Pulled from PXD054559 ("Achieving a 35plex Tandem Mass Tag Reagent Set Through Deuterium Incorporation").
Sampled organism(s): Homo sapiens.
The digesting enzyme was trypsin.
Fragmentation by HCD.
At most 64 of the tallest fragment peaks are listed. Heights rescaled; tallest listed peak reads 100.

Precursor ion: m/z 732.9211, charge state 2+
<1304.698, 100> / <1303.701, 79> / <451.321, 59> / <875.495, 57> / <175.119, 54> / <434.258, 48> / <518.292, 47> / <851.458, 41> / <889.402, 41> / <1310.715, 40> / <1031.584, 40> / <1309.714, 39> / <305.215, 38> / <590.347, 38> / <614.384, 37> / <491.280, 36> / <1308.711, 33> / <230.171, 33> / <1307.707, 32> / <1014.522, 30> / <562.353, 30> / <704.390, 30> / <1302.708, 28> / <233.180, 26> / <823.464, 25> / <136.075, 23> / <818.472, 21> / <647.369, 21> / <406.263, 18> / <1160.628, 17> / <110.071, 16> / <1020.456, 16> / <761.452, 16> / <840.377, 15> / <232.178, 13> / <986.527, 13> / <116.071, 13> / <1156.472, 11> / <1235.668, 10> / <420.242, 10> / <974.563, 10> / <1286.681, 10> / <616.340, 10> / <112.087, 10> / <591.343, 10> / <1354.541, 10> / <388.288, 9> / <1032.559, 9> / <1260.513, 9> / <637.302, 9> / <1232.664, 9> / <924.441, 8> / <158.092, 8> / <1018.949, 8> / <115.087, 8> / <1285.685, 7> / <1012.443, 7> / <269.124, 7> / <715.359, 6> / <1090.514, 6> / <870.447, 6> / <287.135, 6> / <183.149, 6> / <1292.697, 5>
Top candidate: (tmtpro)-EGVGGFYK(tmtpro)
Match confidence: 0.99
Could also be: n/a
PTMs: a TMTpro tag on the N-terminus and a TMTpro tag on K8
Elemental formula: C56[13C]14H107N11[15N]4O18
Theoretical neutral mass: 1463.8270 Da
Error: +0.5 ppm
From protein: Solute carrier family 25 member 32 (SLC25A32, Q9H2D1)
Protein positions: 273-280
Organism: Homo sapiens
Order taken from the database: none
Matched peaks: 451.321 y1 | 614.384 y2 | 761.452 y3 | 818.472 y4 | 875.495 y5 | 974.563 y6 | 1031.584 y7 | 434.258 b1 | 491.280 b2 | 590.347 b3 | 647.369 b4 | 704.390 b5 | 851.458 b6 | 1014.522 b7 | 406.263 a1 | 562.353 a3 | 823.464 a6 | 986.527 a7 | 136.075 imm. Y | 305.215 whole tag